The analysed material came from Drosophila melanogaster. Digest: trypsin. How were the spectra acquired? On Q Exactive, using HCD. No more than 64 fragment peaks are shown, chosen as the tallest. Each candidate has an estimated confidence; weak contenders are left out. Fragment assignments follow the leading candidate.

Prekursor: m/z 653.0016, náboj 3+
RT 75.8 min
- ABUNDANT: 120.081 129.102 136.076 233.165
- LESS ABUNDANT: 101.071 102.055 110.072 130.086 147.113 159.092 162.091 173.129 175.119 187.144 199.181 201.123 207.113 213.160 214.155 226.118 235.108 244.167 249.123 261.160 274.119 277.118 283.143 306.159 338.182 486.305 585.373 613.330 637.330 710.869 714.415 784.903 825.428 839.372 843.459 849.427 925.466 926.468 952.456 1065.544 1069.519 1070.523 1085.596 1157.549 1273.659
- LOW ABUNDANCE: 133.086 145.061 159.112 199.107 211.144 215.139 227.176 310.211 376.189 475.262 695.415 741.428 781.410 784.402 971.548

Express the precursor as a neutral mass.
Subtract 1.00728 from the m/z and multiply the result by 3: 1955.983 Da.

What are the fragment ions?
175.119 y1 +R
486.305 y4 +PTI
585.373 y5 +V
714.415 y6 +E
843.459 y7 +E
971.548 y8 +K
1085.596 y9 +N
1273.659 y11 +GM
637.330 y11++
710.869 y12++ +F
784.402 y13++ +F
261.160 b2 +IF
233.165 a2
102.055 immonium E
120.081 immonium F
784.903 y13++ M+1

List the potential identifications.
IFEFFGMNKEEVPTIR
Assignment confidence: 99%
Alternatives: none

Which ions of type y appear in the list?
y1, y4, y5, y6, y7, y8, y9, y11, y12 and y13.